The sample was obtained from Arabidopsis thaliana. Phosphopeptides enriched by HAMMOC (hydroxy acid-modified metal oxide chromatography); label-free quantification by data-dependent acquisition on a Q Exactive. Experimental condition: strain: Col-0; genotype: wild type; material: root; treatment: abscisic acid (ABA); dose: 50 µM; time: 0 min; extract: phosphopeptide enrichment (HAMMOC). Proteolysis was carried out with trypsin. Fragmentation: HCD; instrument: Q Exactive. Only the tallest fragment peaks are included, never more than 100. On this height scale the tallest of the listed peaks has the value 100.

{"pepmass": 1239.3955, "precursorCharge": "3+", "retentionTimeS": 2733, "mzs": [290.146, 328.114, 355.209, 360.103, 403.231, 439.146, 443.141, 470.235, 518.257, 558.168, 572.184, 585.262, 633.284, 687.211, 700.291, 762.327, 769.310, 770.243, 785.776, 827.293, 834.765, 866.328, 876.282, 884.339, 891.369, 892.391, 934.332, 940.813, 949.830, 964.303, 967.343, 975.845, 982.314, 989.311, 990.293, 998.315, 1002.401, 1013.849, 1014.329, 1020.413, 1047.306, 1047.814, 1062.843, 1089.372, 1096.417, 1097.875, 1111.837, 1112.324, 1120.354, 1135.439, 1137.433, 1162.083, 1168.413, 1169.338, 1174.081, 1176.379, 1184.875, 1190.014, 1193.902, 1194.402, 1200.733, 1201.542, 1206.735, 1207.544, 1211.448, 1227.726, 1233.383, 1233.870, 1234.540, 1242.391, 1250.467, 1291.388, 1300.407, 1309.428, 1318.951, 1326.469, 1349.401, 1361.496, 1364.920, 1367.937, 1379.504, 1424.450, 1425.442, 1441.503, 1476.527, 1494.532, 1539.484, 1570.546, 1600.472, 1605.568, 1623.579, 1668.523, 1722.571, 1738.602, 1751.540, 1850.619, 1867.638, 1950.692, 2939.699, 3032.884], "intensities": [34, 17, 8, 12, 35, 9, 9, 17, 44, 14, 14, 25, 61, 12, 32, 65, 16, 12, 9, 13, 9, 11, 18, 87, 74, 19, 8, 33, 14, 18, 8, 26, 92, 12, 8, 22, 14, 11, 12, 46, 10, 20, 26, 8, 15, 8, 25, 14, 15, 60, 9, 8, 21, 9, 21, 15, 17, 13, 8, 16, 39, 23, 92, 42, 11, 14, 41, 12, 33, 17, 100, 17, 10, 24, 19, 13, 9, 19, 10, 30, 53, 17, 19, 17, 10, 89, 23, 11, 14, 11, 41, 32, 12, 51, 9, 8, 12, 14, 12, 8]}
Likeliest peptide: RPTDDDS[Phospho]DPDDDDET[Phospho]EDEDEDDEEEDDLDR, 99%
Molecular formula: C134H196N36O84P2 | Mass error: -0.0 ppm | Matched intensity: 81% | Bond coverage: 25 of 29 | Measured neutral mass: 3715.165 Da
Annotated peaks: 290.146 y2; 328.114 internal DPD; 355.209 b3; 360.103 internal DDE; 403.231 y3; 443.141 internal DPDD; 470.235 b4; 518.257 y4; 558.168 internal PDDDD; 585.262 b5; 633.284 y5; 687.211 internal PDDDDE; 700.291 b6; 762.327 y6; 769.310 b7-H3PO4; 770.243 b13++; 785.776 b14-H3PO4++; 834.765 b14++; 876.282 b15-H3PO4++; 884.339 b8-H3PO4; 891.369 y7; 934.332 y15++; 940.813 b16-H3PO4++; 964.303 b8-H2O; 975.845 y16-H3PO4++; 982.314 b8; 998.315 b17-H3PO4++; 1002.401 y8-H2O; 1020.413 y8; 1047.306 b17++; 1047.814 b17++ M+1; 1062.843 b18-H3PO4++; 1096.417 b10-H3PO4; 1097.875 y18-H3PO4++; 1111.837 b18++; 1120.354 b19-H3PO4++; 1135.439 y9; 1169.338 b19++; 1176.379 b10-H2O; 1184.875 b20-H3PO4++; 1194.402 b10; 1206.735 p-H3PO4+++; 1211.448 b11-H3PO4; 1233.383 p-H2O+++; 1233.870 b20++; 1242.391 b21-H3PO4++; 1250.467 y10; 1291.388 b21++; 1309.428 b11; 1318.951 y22-H3PO4++; 1326.469 b12-H3PO4; 1361.496 y11-H2O; 1367.937 y22++; 1379.504 y11; 1424.450 b12; 1425.442 y23++; 1441.503 b13-H3PO4; 1476.527 y12-H2O; 1494.532 y12; 1539.484 b13; 1570.546 b14-H3PO4; 1605.568 y13-H2O; 1623.579 y13; 1668.523 b14; 1738.602 y14; 1751.540 b15-H3PO4; 1850.619 y15-NH3; 1867.638 y15; 1950.692 y16-H3PO4